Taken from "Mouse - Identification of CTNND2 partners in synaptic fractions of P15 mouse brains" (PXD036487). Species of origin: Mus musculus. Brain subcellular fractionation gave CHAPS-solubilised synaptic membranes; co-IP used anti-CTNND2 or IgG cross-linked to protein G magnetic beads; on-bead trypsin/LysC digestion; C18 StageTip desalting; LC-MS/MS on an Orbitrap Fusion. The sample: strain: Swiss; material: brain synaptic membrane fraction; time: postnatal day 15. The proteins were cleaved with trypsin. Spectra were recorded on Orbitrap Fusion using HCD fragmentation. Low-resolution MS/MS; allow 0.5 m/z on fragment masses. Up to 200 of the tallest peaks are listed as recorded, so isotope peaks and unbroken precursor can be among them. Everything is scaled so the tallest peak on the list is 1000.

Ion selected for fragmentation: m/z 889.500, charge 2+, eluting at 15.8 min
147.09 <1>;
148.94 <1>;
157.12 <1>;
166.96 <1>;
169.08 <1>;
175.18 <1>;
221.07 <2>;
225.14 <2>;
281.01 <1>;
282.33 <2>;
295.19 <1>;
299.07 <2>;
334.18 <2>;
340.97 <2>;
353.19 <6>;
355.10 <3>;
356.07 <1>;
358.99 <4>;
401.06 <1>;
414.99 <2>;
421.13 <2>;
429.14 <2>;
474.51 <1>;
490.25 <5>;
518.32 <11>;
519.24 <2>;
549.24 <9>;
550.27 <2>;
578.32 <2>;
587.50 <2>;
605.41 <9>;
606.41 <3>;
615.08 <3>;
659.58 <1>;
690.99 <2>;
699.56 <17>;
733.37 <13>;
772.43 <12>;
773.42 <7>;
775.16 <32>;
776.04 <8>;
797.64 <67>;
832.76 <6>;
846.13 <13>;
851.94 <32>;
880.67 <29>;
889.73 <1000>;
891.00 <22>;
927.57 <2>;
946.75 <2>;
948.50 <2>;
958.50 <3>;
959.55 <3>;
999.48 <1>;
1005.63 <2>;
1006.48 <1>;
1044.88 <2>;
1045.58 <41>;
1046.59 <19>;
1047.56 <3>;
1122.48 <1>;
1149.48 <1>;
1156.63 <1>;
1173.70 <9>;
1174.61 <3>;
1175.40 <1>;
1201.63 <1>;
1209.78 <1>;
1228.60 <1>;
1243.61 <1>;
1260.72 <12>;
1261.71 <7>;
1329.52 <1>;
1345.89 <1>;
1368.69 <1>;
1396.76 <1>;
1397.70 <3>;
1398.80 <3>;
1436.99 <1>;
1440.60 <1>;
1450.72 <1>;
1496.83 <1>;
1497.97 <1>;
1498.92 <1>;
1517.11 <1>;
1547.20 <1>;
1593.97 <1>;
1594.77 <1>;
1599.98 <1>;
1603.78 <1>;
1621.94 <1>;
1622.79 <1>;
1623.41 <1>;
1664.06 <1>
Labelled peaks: 175.18: y1 +R | 948.50: y9 | 1045.58: y10 +P | 1173.70: y11 +K | 1260.72: y12 +S | 699.56: y13++ +H | 797.64: y15++ +PV | 832.76: y16++ +A | 282.33: b3 +LAP | 518.32: b5 +VH | 605.41: b6 +S | 733.37: b7 +K | 958.50: b9 +PK | 578.32: y11-H2O++ | 353.19: a4 | 490.25: a5 | 880.67: parent-H2O++ | 519.24: b5 isotope | 606.41: b6 isotope | 1046.59: y10 isotope | 1174.61: y11 isotope | 1261.71: y12 isotope
Peptide candidates:
* LAPVHSKPKPSTTATSR (secure)
PTMs: none | Elemental formula: C77H132N24O24 | Backbone bonds with an ion: 10 of 16 | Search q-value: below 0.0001 | Observed mass: 1776.985 Da | Order not fixed by the main ion series: P10-S16